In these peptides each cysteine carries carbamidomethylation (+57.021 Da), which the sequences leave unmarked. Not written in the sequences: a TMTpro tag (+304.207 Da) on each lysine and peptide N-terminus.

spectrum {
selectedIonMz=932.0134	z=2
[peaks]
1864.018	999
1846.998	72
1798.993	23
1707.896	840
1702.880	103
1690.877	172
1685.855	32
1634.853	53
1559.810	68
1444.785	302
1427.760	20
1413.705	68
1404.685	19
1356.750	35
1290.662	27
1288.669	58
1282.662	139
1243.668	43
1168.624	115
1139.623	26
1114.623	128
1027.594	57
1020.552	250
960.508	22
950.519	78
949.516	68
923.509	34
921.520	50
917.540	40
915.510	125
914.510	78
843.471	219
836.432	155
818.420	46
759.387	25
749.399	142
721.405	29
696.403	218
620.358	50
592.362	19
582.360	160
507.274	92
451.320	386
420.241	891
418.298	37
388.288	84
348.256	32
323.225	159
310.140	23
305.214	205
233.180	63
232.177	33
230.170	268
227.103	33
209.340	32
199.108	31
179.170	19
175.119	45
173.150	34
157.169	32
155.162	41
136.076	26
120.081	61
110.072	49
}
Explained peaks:
y1 +K	451.320
y2 +M	582.360
y3 +N	696.403
y4 +F	843.471
y5 +A	914.510
y6 +L	1027.594
y7 +S	1114.623
y8 +E	1243.668
y9 +L	1356.750
b1 +N(deam)	420.241
b2 +S	507.274
b3 +L	620.358
b4 +E	749.399
b5 +S	836.432
b6 +L	949.516
b7 +A	1020.552
b5-H2O	818.420
a3	592.362
a4	721.405
a6	921.520
immonium F	120.081
cleaved tag	305.214
b6 isotope	950.519
Peptide call: N(deam)SLESLAFNMK
Est. probability: 0.99
Other candidates: none
Theoretical neutral mass: 1862.0105 Da
Explained intensity: 44%
Bonds covered: 10 of 10
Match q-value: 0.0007
Species: Python bivittatus
Neutral mass: 1862.012 Da

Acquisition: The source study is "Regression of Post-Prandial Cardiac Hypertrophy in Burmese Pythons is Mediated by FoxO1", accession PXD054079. The sample originates from Python bivittatus. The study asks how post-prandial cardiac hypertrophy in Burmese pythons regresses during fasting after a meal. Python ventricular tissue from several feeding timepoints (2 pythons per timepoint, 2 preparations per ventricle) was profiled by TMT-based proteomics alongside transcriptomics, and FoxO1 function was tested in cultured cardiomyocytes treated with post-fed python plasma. Conditions of this sample: material: heart ventricle tissue; mixed: pooled feeding timepoints (TMT multiplex). The digestion used trypsin. Spectra from Q Exactive HF-X. Fragment m/z values are singly charged equivalents where a charge could be assigned, and as recorded otherwise.